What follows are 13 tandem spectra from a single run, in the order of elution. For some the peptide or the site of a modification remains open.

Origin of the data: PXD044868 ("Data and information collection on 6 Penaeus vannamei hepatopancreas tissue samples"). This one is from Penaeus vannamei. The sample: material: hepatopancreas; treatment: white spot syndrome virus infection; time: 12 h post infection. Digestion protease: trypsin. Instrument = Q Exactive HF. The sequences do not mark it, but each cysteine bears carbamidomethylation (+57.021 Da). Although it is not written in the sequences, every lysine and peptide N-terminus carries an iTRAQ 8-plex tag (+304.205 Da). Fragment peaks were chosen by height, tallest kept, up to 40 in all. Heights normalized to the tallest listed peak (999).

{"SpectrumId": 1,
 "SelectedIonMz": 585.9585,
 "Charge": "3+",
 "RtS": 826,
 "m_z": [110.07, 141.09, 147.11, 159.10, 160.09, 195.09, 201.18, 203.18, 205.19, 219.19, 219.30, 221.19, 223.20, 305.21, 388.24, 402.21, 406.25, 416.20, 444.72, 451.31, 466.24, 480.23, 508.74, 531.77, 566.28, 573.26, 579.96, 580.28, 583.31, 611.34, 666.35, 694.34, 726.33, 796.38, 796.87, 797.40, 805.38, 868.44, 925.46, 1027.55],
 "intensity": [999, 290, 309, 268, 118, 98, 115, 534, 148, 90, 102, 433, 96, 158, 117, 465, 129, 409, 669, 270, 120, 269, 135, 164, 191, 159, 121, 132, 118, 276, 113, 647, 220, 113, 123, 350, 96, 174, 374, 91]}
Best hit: NFYDDGECK, very likely
Molecular formula: C62[13C]14H114N18[15N]2O25S
Bond coverage: 3 of 8
Organism: Penaeus vannamei
Precursor neutral mass: 1754.854 Da
Fragment ions:
| m/z | ion |
|---|---|
| 451.31 | y1 +K |
| 611.34 | y2 +C |
| 797.40 | y4 +GE |
| 579.96 | parent-H2O³⁺ |
| 580.28 | parent-NH3³⁺ |

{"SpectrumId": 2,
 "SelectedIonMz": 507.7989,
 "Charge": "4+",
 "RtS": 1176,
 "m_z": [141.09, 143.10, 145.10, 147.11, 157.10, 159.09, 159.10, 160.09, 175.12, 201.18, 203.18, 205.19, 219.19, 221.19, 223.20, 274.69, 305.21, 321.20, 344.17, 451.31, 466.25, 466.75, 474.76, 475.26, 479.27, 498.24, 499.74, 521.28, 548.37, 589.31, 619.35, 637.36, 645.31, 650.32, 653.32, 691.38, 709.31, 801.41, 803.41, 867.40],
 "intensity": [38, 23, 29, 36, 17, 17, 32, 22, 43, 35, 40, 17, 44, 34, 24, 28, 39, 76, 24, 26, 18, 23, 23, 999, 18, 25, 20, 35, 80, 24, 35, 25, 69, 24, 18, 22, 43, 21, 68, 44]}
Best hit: TDENQGKVPK, very likely
Molecular formula: C67[13C]21H150N23[15N]3O27
Bond coverage: 5 of 9
Precursor neutral mass: 2027.166 Da
Fragment ions:
| m/z | ion |
|---|---|
| 451.31 | y1 +K |
| 548.37 | y2 +P |
| 274.69 | y2²⁺ |
| 521.28 | b2 +TD |
| 650.32 | b3 +E |
| 691.38 | b7²⁺ |
| 305.21 | tag ion |

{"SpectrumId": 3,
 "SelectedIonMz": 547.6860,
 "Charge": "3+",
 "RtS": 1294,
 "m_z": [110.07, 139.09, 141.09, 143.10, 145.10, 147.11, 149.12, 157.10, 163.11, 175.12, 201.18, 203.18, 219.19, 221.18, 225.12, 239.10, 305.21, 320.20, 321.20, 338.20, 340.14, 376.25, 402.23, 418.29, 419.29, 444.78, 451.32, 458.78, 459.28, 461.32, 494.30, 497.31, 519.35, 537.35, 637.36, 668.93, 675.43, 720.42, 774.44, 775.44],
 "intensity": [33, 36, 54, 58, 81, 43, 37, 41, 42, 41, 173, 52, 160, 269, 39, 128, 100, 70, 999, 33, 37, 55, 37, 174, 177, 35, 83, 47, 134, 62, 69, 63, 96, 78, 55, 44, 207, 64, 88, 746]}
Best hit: ALKPGDK, very likely
Molecular formula: C53[13C]21H129N18[15N]3O19
Bond coverage: 3 of 6
Organism: Penaeus vannamei
Precursor neutral mass: 1640.036 Da
Fragment ions:
| m/z | ion |
|---|---|
| 451.32 | y1 +K |
| 720.42 | y4 +PGD |
| 376.25 | b1 +A |
| 461.32 | b3²⁺ +LK |

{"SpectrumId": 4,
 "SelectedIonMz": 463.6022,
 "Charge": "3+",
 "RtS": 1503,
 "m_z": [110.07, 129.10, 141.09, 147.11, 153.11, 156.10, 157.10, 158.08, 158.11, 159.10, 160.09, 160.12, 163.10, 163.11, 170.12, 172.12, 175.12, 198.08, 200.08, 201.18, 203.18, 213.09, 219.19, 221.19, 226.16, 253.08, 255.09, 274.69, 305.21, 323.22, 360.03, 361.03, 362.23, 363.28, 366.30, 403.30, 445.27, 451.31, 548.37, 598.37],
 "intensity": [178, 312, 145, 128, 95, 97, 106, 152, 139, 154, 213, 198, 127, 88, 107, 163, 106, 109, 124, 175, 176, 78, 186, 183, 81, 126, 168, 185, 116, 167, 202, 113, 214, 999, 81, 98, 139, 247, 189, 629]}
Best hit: STFPGSGK, toss-up
Precursor neutral mass: 1387.785 Da
Fragment ions:
| m/z | ion |
|---|---|
| 451.31 | y1 +K |

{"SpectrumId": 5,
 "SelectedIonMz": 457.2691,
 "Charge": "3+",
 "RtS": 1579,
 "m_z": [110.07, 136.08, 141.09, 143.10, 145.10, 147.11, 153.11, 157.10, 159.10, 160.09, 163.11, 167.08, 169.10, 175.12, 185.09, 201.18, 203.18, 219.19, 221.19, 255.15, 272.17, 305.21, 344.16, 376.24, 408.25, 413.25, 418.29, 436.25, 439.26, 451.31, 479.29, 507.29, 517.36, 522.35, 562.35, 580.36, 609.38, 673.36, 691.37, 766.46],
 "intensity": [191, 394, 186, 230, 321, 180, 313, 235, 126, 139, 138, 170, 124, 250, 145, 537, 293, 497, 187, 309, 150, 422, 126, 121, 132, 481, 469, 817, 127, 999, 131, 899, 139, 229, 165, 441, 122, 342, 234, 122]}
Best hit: MAPSVEK, near certain
Molecular formula: C46[13C]14H104N14[15N]2O17S
Bond coverage: 6 of 6
Organism: Penaeus vannamei
Precursor neutral mass: 1368.785 Da
Fragment ions:
| m/z | ion |
|---|---|
| 451.31 | y1 +K |
| 580.36 | y2 +E |
| 766.46 | y4 +SV |
| 436.25 | b1 +M |
| 507.29 | b2 +A |
| 691.37 | b4 +PS |
| 562.35 | y2-H2O |
| 673.36 | b4-H2O |
| 408.25 | a1 |
| 479.29 | a2 |
| 305.21 | tag ion |

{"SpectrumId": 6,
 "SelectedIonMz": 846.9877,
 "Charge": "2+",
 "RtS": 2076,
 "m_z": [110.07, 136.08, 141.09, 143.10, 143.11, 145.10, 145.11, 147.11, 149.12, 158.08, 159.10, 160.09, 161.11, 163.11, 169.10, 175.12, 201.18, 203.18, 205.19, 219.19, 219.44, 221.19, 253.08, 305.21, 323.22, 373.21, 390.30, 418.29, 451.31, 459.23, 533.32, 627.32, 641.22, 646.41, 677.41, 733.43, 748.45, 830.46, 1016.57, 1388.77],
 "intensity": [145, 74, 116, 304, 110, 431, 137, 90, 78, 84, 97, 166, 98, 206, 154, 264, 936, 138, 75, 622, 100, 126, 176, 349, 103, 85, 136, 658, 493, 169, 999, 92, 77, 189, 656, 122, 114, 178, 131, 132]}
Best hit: IDLSDPAPEK, near certain
Molecular formula: C61[13C]14H125N17[15N]2O24
Bond coverage: 6 of 9
Organism: Penaeus vannamei
Precursor neutral mass: 1691.961 Da
Fragment ions:
| m/z | ion |
|---|---|
| 451.31 | y1 +K |
| 677.41 | y3 +PE |
| 748.45 | y4 +A |
| 418.29 | b1 +I |
| 533.32 | b2 +D |
| 733.43 | b4 +LS |
| 390.30 | a1 |
| 305.21 | tag ion |

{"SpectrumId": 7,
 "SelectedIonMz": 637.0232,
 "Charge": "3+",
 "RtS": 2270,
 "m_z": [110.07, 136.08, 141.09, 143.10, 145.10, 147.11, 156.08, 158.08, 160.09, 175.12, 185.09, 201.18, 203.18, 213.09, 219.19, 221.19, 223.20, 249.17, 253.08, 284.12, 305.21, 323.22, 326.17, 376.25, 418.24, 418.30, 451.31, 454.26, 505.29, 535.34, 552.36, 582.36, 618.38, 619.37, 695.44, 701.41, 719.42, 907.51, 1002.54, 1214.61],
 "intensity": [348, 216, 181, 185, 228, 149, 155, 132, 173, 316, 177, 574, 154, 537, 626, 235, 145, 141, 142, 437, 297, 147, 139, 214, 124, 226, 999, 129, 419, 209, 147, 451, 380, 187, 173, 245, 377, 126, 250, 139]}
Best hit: AEITPADPDIMK, near certain
Molecular formula: C70[13C]14H141N19[15N]2O26S
Bond coverage: 8 of 11
Organism: Penaeus vannamei
Precursor neutral mass: 1908.048 Da
Fragment ions:
| m/z | ion |
|---|---|
| 451.31 | y1 +K |
| 582.36 | y2 +M |
| 695.44 | y3 +I |
| 907.51 | y5 +PD |
| 454.26 | y5²⁺ |
| 376.25 | b1 +A |
| 505.29 | b2 +E |
| 618.38 | b3 +I |
| 719.42 | b4 +T |
| 1002.54 | b7 +PAD |
| 1214.61 | b9 +PD |
| 701.41 | b4-H2O |
| 284.12 | int PAD |
| 326.17 | int PDI |
| 305.21 | tag ion |

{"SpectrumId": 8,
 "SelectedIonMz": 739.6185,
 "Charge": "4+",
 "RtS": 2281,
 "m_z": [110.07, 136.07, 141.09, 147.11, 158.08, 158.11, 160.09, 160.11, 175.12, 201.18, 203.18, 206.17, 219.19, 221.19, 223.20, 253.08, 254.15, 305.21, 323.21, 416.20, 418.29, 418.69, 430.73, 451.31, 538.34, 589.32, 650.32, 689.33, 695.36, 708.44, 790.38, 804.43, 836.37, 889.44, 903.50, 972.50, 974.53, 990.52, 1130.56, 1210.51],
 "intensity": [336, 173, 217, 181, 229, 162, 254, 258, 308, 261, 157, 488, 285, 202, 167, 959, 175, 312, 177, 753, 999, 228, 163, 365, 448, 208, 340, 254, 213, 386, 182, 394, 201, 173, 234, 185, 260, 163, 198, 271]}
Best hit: EGGCGACTVVATVPDPENEGLSK, toss-up
Precursor neutral mass: 2954.445 Da
Fragment ions:
| m/z | ion |
|---|---|
| 451.31 | y1 +K |
| 538.34 | y2 +S |
| 589.32 | y8²⁺ |
| 695.36 | y10²⁺ +PD |

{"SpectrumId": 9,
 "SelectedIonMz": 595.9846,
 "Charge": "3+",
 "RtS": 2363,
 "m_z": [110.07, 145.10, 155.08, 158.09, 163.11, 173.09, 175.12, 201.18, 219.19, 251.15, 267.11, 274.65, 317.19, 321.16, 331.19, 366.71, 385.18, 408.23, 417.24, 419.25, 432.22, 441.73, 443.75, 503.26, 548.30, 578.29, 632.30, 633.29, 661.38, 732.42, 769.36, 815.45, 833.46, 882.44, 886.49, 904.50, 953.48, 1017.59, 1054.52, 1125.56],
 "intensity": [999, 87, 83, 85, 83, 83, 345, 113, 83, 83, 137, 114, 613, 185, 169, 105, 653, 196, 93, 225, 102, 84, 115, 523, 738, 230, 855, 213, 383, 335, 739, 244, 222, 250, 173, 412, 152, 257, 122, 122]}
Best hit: NELATALHEADAAR, near certain
Molecular formula: C68[13C]7H124N23[15N]O26
Bond coverage: 12 of 13
Organism: Penaeus vannamei
Precursor neutral mass: 1784.932 Da
Fragment ions:
| m/z | ion |
|---|---|
| 175.12 | y1 +R |
| 317.19 | y3 +AA |
| 432.22 | y4 +D |
| 503.26 | y5 +A |
| 632.30 | y6 +E |
| 769.36 | y7 +H |
| 385.18 | y7²⁺ |
| 882.44 | y8 +L |
| 441.73 | y8²⁺ |
| 953.48 | y9 +A |
| 1054.52 | y10 +T |
| 1125.56 | y11 +A |
| 419.25 | b1 +N |
| 548.30 | b2 +E |
| 661.38 | b3 +L |
| 732.42 | b4 +A |
| 833.46 | b5 +T |
| 904.50 | b6 +A |
| 1017.59 | b7 +L |
| 158.09 | y1-NH3 |
| 815.45 | b5-H2O |
| 886.49 | b6-H2O |
| 155.08 | int AT-H2O |
| 173.09 | int AT |
| 251.15 | int LH |
| 267.11 | int HE |
| 110.07 | H immonium |

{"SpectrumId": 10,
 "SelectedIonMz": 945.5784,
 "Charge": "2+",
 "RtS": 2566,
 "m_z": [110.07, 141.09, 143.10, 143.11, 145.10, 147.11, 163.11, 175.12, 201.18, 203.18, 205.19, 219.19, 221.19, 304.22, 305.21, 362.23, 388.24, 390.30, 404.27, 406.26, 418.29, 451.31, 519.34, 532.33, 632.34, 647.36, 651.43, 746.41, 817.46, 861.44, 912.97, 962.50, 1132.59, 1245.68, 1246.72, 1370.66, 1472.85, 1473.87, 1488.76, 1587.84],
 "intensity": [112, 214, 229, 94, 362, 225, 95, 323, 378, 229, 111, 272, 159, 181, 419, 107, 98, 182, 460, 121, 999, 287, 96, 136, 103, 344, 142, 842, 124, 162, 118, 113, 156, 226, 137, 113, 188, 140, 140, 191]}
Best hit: LPEPLASQVTVK, very likely
Molecular formula: C72[13C]14H148N20[15N]2O24
Bond coverage: 3 of 11
Organism: Penaeus vannamei
Precursor neutral mass: 1889.142 Da
Fragment ions:
| m/z | ion |
|---|---|
| 451.31 | y1 +K |
| 651.43 | y3 +TV |
| 1472.85 | y11 |
| 418.29 | b1 +L |
| 390.30 | a1 |

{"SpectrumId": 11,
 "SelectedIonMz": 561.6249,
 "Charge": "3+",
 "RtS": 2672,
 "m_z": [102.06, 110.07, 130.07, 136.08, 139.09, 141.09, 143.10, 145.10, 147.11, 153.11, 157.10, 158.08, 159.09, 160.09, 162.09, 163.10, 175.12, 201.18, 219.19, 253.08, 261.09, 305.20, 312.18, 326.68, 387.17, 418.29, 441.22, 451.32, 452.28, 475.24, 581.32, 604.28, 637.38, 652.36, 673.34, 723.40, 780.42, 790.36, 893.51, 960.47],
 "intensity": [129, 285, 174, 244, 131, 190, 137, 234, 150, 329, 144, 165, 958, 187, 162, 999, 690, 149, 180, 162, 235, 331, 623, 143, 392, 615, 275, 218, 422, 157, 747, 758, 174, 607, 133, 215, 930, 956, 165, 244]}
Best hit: FEAAGIWYEHR, near certain
Molecular formula: C72[13C]7H111N20[15N]O20
Bond coverage: 10 of 10
Organism: Penaeus vannamei
Precursor neutral mass: 1681.853 Da
Fragment ions:
| m/z | ion |
|---|---|
| 175.12 | y1 +R |
| 312.18 | y2 +H |
| 441.22 | y3 +E |
| 604.28 | y4 +Y |
| 790.36 | y5 +W |
| 960.47 | y7 +GI |
| 452.28 | b1 +F |
| 581.32 | b2 +E |
| 652.36 | b3 +A |
| 723.40 | b4 +A |
| 780.42 | b5 +G |
| 893.51 | b6 +I |
| 387.17 | y5-NH3²⁺ |
| 102.06 | E immonium |
| 110.07 | H immonium |
| 136.08 | Y immonium |
| 159.09 | W immonium |

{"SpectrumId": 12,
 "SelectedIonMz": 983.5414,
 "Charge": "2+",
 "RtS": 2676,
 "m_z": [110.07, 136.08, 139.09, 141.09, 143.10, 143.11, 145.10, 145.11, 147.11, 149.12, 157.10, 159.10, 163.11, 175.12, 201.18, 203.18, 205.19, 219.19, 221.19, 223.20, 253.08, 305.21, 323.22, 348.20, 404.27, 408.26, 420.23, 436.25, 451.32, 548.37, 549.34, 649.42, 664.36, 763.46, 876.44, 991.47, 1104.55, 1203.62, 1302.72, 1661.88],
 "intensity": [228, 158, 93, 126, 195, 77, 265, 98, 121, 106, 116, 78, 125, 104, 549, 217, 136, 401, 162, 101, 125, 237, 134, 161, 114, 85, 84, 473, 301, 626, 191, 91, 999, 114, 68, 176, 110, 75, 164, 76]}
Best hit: MLDPDDLVNTPK, near certain
Molecular formula: C72[13C]14H144N20[15N]2O27S
Bond coverage: 10 of 11
Organism: Penaeus vannamei
Precursor neutral mass: 1965.068 Da
Fragment ions:
| m/z | ion |
|---|---|
| 451.32 | y1 +K |
| 548.37 | y2 +P |
| 649.42 | y3 +T |
| 763.46 | y4 +N |
| 1302.72 | y9 |
| 436.25 | b1 +M |
| 549.34 | b2 +L |
| 664.36 | b3 +D |
| 876.44 | b5 +PD |
| 991.47 | b6 +D |
| 1104.55 | b7 +L |
| 1203.62 | b8 +V |
| 408.26 | a1 |

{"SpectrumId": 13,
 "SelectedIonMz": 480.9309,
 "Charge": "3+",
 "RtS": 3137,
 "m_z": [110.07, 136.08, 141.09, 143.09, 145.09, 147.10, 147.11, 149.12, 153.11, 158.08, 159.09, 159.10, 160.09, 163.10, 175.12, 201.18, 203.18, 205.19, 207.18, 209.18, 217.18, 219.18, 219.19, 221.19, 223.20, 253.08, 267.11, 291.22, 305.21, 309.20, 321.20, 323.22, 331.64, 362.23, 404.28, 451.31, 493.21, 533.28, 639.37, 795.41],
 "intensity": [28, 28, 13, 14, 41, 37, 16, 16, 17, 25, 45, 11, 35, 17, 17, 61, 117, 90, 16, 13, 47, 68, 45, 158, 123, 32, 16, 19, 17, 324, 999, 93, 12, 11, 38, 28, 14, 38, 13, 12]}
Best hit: VFEDLPNFR, very likely
Molecular formula: C60[13C]7H101N16[15N]O18
Bond coverage: 4 of 8
Organism: Penaeus vannamei
Precursor neutral mass: 1439.771 Da
Fragment ions:
| m/z | ion |
|---|---|
| 175.12 | y1 +R |
| 533.28 | y4 +PNF |
| 404.28 | b1 +V |
| 795.41 | b4 +FED |